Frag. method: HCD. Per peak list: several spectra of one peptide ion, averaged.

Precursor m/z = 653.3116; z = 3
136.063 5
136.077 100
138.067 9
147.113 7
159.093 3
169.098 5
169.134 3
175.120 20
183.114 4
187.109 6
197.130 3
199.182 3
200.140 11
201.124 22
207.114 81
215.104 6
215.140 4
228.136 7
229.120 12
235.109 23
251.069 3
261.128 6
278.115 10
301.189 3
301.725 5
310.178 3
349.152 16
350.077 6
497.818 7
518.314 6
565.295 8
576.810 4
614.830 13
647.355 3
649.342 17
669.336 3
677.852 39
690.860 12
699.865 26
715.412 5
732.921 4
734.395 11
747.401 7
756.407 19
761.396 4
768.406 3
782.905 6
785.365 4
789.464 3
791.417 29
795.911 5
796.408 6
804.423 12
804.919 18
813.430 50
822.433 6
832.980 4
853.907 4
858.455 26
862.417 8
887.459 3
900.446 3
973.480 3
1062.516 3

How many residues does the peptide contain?
Peptide length = 16 residues.

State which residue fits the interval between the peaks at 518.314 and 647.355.
Measured gap 129.041 versus residue mass 129.043: a match to glutamate (E).

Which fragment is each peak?
136.077 = Y immonium, 175.120 = y1, 197.130 = int(LT-18), 200.140 = int(NL-28), 207.114 = a2, 215.140 = int(LT), 228.136 = int(NL), 235.109 = b2, 278.115 = int(YN), 349.152 = b3, 518.314 = y4, 565.295 = y9^2, 614.830 = y10^2, 647.355 = y5, 649.342 = y11-98^2, 699.865 = y12-98^2, 756.407 = y13-98^2, 761.396 = y6, 813.430 = y14-98^2, 853.907 = y14-17^2, 858.455 = y7, 862.417 = y14^2, 973.480 = y8

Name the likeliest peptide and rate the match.
AYNLTS[+79.9663]VRDPNEMLVR
Match confidence: strong